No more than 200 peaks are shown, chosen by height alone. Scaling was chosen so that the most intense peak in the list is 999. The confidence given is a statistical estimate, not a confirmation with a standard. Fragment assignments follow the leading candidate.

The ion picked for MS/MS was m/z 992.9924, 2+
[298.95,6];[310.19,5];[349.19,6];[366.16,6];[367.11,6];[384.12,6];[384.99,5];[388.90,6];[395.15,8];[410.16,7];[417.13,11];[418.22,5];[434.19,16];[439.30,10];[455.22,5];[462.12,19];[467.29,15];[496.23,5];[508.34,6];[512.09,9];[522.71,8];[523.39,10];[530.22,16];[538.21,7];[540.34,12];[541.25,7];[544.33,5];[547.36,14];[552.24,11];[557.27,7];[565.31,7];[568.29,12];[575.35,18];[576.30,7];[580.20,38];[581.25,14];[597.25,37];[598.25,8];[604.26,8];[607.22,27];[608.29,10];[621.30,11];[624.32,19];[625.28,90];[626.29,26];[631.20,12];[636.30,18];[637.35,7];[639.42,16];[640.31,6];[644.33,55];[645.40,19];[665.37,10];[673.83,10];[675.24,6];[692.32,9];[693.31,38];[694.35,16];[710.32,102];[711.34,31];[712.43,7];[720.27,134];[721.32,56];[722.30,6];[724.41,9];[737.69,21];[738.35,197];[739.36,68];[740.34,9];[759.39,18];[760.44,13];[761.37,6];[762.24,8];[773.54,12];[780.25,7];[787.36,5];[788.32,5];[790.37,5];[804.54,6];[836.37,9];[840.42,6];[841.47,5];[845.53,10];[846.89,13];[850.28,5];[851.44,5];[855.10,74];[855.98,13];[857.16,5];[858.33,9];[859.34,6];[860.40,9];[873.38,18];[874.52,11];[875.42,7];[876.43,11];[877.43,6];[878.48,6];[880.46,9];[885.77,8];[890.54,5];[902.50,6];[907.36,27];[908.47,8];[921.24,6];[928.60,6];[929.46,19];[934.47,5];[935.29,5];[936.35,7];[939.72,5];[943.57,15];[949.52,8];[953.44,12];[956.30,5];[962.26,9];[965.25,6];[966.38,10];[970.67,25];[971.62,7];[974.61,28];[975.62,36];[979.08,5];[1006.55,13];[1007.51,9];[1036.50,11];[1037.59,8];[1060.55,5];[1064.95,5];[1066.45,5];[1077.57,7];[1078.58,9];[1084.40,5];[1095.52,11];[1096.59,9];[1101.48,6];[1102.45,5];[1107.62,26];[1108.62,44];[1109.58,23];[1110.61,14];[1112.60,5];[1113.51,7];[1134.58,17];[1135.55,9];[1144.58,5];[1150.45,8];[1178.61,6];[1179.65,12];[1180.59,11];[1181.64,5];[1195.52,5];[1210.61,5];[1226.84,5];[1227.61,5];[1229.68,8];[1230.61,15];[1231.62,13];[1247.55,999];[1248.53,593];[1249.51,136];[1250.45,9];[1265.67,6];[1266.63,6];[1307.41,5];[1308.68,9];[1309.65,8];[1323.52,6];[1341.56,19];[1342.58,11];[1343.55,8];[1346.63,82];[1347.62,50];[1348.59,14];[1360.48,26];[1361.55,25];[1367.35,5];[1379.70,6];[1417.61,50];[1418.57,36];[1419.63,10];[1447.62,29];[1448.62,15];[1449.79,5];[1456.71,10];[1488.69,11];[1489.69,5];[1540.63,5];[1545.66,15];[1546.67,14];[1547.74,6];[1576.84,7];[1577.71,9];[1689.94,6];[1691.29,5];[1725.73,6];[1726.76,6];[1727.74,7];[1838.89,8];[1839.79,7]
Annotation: 644.33 = y5; 1247.55 = y10; 1417.61 = y12; 855.10 = y15++; 625.28 = b6; 738.35 = b7; 607.22 = b6-H2O; 720.27 = b7-H2O; 597.25 = a6; 710.32 = a7; 608.29 = b6-H2O iso1; 645.40 = y5 iso1; 739.36 = b7 iso1; 1248.53 = y10 iso1; 1418.57 = y12 iso1
Plausible peptides: {"IYYGAGIPNYNDPTWIK": "99%"}
Mods: none; Precursor mass error: -1.4 ppm; Share of listed intensity explained: 53%; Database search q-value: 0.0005; Order not fixed by the main ion series: I1-Y2, Y3-A5, P8-D12, P13-K17

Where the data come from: For digestion, trypsin was used. The instrument was LTQ Orbitrap Velos, and the fragmentation method was CID. MS2 resolution: low (0.5 m/z tolerance).